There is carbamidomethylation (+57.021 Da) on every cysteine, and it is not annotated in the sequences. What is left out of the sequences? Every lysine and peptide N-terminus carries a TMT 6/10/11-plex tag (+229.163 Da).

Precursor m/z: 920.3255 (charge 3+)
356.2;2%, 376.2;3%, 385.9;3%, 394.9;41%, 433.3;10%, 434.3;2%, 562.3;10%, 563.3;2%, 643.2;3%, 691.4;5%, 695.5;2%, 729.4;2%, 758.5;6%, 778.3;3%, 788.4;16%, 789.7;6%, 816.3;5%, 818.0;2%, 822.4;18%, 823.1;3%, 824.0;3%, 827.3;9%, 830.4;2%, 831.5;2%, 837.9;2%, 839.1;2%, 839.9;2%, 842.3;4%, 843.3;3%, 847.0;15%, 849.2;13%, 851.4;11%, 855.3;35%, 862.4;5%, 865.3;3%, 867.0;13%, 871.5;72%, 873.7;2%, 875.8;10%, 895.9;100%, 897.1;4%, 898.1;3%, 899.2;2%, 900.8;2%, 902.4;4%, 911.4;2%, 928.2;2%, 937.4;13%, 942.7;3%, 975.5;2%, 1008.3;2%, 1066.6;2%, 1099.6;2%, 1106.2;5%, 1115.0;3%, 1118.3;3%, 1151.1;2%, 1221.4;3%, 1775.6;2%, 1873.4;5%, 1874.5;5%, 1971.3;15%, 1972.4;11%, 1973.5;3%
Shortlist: {"ANLS[Phospho]S[Phospho]DEDGS[Phospho]S[Phospho]DDEPEEGK": "90%"}
Modifications: phosphorylation on S4, phosphorylation on S5, phosphorylation on S10 and phosphorylation on S11
Elemental formula: C92[13C]8H161N23[15N]2O57P4
Precursor mass error: -2.9 ppm
Matched intensity: 36%
Bond coverage: 8 of 18
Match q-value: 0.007
Precursor neutral mass: 2757.955 Da
Order taken from the database: A1-S5, D6-E7, G9-E14
Ions assigned: 376.2 y1 | 394.9 y5++ | 433.3 y2 | 434.3 y2 isotope | 562.3 y3 | 563.3 y3 isotope | 691.4 y4 | 778.3 y12-H3PO4++ | 788.4 y5 | 827.3 y12++ | 855.3 b12-H2O++ | 862.4 b5 | 900.8 y14-H3PO4++ | 937.4 b14-H3PO4++ | 1008.3 b7-H3PO4 | 1115.0 b17-H3PO4++ | 1221.4 b8 | 1873.4 b14-H3PO4 | 1874.5 b14-H3PO4 isotope | 1971.3 b14 | 1972.4 b14 isotope

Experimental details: organism=Homo sapiens. Peptides were generated by digestion with trypsin. Acquired on Orbitrap Fusion Lumos with CID. Fragments were measured at unit resolution, so match them within 0.5 m/z.